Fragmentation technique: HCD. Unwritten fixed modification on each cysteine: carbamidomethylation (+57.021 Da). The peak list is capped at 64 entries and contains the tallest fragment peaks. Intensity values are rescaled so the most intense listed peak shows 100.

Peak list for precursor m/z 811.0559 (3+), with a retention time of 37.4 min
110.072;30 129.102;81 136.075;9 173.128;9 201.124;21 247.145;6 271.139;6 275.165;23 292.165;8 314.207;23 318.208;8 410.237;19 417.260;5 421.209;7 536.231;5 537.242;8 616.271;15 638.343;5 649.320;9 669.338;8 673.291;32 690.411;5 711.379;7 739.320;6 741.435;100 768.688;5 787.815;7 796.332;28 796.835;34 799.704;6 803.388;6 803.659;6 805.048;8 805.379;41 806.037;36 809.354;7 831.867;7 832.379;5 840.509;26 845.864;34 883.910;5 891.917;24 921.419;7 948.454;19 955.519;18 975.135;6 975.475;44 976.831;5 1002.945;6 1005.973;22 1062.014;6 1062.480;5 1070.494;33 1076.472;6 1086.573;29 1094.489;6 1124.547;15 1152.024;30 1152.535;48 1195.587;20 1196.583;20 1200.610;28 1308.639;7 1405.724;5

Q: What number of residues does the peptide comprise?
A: Residue count: 20.

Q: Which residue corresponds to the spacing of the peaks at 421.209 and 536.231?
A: The distance between the peaks is 115.022, which fits the residue mass of aspartate (D), 115.027.

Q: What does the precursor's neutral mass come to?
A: Mass (neutral) 2430.146 Da, computed as (m/z − 1.00728) × 3.

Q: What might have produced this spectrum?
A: KYEDICPSTHNMDVPNIKRN
Confidence: almost certain
Also possible: none

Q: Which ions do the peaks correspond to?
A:
417.26: y3
741.44: y6
840.51: y7
955.52: y8
1086.57: y9
1200.61: y10
669.34: y11++
891.92: y15++
948.45: y16++
1005.97: y17++
1070.49: y18++
1152.02: y19++
292.17: b2
421.21: b3
536.23: b4
649.32: b5
809.35: b6
1094.49: b9
616.27: b10++
673.29: b11++
796.33: b13++
845.86: b14++
803.39: y14-NH3++
1076.47: b9-H2O
787.82: b13-NH3++
805.05: precursor-H2O+++
805.38: precursor-NH3+++
537.24: internal-PSTHN
110.07: immonium H
136.08: immonium Y
796.84: b13++ M+1
1152.54: y19++ M+1

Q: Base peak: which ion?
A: Ion: y6. m/z: 741.435. Corresponds to the last 6 residues (PNIKRN), charge 1+.

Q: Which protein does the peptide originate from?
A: Eukaryotic translation initiation factor 5A-1 (EIF5A, P63241), residues 68 to 87; the same sequence is also encoded elsewhere (other genes: 2).

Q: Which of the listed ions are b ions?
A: b2, b3, b4, b5, b6, b9, b10, b11, b13 and b14.

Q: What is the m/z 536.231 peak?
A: m/z 536.231 = b4; the first 4 residues (KYED), charge 1+.